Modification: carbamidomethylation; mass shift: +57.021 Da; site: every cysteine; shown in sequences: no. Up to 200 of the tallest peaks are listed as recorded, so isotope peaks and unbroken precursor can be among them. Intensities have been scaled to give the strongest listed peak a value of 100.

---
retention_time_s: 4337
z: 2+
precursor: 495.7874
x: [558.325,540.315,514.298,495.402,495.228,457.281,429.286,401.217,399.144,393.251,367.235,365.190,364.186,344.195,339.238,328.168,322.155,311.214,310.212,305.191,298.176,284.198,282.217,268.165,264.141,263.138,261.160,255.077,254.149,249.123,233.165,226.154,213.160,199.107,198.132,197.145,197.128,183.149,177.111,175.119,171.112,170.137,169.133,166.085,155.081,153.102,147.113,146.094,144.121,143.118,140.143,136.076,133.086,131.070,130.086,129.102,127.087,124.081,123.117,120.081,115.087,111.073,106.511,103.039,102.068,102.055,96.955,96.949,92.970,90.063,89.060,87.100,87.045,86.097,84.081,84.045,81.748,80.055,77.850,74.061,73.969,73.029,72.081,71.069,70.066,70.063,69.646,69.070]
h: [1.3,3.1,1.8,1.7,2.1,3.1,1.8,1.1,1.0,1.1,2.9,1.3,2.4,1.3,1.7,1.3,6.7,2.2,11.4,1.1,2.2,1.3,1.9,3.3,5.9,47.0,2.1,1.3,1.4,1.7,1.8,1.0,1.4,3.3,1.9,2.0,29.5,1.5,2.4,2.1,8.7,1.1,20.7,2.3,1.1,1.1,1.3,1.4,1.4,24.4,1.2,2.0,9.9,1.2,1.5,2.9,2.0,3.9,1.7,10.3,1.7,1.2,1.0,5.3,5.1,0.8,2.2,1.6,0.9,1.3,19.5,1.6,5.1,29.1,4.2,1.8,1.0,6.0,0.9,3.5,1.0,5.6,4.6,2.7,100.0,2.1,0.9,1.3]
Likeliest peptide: GLPVIFTPF
Chance of being right: 98%
Monoisotopic mass: 989.5586 Da | Cleavages seen: 6 of 8 | Specificity: one end was not made by the enzyme | Stretches of unproven order: G1-L2, I5-F6
Ions assigned: 70.07 imm P; 71.07 imm P M+1; 72.08 imm V; 74.06 imm T; 86.10 imm L/I; 87.10 imm L/I M+1; 120.08 imm F; 143.12 a2; 144.12 a2 M+1; 153.10 b2-H2O; 166.09 y1; 169.13 internal-PV-CO; 170.14 internal-PV-CO M+1; 171.11 b2; 197.13 internal-PV; 198.13 internal-PV M+1; 199.11 internal-TP; 213.16 internal-VI; 233.17 internal-IF-CO; 249.12 internal-FT; 261.16 internal-IF; 263.14 y2; 264.14 y2 M+1; 268.17 b3; 310.21 internal-LPV; 311.21 internal-LPV M+1; 339.24 a4; 364.19 y3; 367.24 b4; 457.28 internal-PVIF; 558.33 internal-PVIFT

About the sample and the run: The proteins underwent trypsin digestion. Ion dissociation was performed by HCD.